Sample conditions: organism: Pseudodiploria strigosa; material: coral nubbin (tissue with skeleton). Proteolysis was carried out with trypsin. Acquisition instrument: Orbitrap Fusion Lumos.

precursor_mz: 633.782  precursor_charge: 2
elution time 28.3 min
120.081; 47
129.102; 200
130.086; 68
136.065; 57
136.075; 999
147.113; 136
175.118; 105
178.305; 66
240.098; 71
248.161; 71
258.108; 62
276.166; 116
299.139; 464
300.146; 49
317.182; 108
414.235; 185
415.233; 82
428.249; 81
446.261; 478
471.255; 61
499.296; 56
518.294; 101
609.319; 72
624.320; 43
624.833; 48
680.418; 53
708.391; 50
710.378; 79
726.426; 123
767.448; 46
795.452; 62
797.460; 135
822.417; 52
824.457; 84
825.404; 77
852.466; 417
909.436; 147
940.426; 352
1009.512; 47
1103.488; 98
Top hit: YYDDTYPTTK
Estimated probability: 99%
Molecular formula: C58H79N11O21; Intensity explained: 56%; Bonds covered: 8 of 9; Measured neutral mass: 1265.549 Da
Marked peaks:
m/z 136.08: immonium Y
m/z 446.26: y(4)
m/z 299.14: a(2)
m/z 940.43: y(8)
m/z 129.10: y(1)-H2O
m/z 147.11: y(1)
m/z 1103.49: y(9)
m/z 428.25: y(4)-H2O
m/z 710.38: y(6)
m/z 825.40: y(7)
m/z 609.32: y(5)
m/z 248.16: y(2)
m/z 130.09: y(1)-NH3